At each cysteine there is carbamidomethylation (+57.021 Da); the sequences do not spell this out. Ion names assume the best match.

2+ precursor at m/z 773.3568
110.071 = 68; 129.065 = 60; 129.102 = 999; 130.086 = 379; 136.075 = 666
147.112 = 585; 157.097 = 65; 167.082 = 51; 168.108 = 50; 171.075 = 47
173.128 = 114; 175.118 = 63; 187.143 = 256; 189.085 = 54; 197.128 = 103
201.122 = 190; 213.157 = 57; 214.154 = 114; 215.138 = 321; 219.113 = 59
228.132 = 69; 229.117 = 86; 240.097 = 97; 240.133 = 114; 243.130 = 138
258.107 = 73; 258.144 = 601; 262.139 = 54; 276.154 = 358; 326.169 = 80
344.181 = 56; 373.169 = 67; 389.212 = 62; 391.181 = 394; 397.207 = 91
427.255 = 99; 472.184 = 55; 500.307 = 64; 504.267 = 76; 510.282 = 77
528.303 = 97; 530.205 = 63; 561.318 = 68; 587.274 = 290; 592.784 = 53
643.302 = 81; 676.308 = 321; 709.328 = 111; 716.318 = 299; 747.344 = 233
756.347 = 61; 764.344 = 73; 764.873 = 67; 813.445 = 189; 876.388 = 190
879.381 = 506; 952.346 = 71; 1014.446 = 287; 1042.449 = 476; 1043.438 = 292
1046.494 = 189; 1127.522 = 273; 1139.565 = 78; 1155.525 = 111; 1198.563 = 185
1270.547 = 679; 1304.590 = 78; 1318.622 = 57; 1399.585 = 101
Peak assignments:
m/z 147.112: y1 +K
m/z 276.154: y2 +E
m/z 391.181: y3 +D
m/z 504.267: y4 +I
m/z 201.122: b2 +TV
m/z 587.274: b5 +RDD
m/z 716.318: b6 +E
m/z 879.381: b7 +Y
m/z 1042.449: b8 +Y
m/z 1155.525: b9 +I
m/z 1270.547: b10 +D
m/z 1399.585: b11 +E
m/z 129.102: y1-H2O
m/z 130.086: y1-NH3
m/z 258.144: y2-H2O
m/z 373.169: y3-H2O
m/z 173.128: a2
m/z 1014.446: a8
m/z 764.344: parent-H2O 2+
m/z 229.117: internal ID
m/z 136.075: imm Y
Top candidate: TVRDDEYYIDEK (99%)
Calculated monoisotopic mass: 1544.6995 Da
Mass error: -0.3 ppm
Intensity explained: 58%
Backbone bonds with an ion: 8 of 11
Organism: Mytilus edulis
Residues the ladder does not order: T1-V2, R3-D5

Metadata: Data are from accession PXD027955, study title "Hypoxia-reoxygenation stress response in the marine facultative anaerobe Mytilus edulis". Organism of origin: Mytilus edulis. Digestion protease: trypsin. Instrument | Q Exactive.